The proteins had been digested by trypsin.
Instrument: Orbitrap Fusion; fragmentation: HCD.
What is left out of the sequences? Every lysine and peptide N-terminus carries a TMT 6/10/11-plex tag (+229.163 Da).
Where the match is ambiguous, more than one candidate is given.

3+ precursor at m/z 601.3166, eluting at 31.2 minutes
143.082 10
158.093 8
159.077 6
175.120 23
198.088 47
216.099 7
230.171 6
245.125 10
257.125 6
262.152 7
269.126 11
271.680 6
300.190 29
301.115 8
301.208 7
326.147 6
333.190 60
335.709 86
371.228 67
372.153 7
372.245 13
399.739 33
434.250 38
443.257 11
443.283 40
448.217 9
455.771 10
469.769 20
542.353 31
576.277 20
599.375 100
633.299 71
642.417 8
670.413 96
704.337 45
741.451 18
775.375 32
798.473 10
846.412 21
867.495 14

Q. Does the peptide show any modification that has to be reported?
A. No modifications to list.

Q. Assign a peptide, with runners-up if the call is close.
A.
  AAAVGAAGSAAAAGGADASR (0.99)

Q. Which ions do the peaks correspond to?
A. 143.082 is int. AA; 158.093 is y_1-17; 159.077 is int. SA; 175.120 is y_1; 216.099 is y_4-17^2; 230.171 is tag ion; 245.125 is y_2-17; 257.125 is int. GAAG; 262.152 is y_2; 301.115 is int. GGAD; 301.208 is b_1; 333.190 is y_3; 372.245 is b_2; 443.283 is b_3; 448.217 is y_4; 542.353 is b_4; 576.277 is y_6; 599.375 is b_5; 633.299 is y_7; 642.417 is a_6; 670.413 is b_6; 704.337 is y_8; 741.451 is b_7; 775.375 is y_9; 798.473 is b_8; 846.412 is y_10; 867.495 is b_9-18